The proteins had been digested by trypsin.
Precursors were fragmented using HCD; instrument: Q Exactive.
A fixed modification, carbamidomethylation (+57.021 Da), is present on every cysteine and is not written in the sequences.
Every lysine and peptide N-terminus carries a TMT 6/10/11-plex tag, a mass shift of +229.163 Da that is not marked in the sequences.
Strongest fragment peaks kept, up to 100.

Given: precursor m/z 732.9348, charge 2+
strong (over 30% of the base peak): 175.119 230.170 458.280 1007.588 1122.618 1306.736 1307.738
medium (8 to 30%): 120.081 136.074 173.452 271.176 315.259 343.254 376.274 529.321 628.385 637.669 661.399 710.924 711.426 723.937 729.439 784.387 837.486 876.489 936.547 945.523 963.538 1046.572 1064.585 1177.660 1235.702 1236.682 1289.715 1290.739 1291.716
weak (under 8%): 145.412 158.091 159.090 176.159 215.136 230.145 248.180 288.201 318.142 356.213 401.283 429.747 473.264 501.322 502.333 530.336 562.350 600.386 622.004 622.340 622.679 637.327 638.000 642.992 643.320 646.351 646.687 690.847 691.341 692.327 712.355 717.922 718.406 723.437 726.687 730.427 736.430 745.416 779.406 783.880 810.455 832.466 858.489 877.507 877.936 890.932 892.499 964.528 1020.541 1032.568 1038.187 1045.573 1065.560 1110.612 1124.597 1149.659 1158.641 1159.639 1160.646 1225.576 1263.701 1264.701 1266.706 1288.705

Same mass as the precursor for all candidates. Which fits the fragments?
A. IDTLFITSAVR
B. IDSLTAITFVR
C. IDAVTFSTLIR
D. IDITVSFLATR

Option: C; peptide: IDAVTFSTLIR. How many b and y ions match? 6 for A, 6 for B, 19 for C and 6 for D.

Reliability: confident, 99%
Ions assigned: 120.081: imm. F | 158.091: y1-NH3 | 175.119: y1 | 230.170: cleaved tag | 271.176: y2-NH3 | 288.201: y2 | 315.259: a1 | 343.254: b1 | 401.283: y3 | 458.280: b2 | 501.322: a3 | 502.333: y4 | 529.321: b3 | 628.385: b4 | 711.426: b5-H2O | 723.937: precursor-H2O++ | 729.439: b5 | 736.430: y6 | 837.486: y7 | 858.489: b6-H2O | 876.489: b6 | 936.547: y8 | 945.523: b7-H2O | 963.538: b7 | 1007.588: y9 | 1046.572: b8-H2O | 1064.585: b8 | 1122.618: y10 | 1159.639: b9-H2O | 1160.646: b9-H2O M+1 | 1177.660: b9 | 1290.739: b10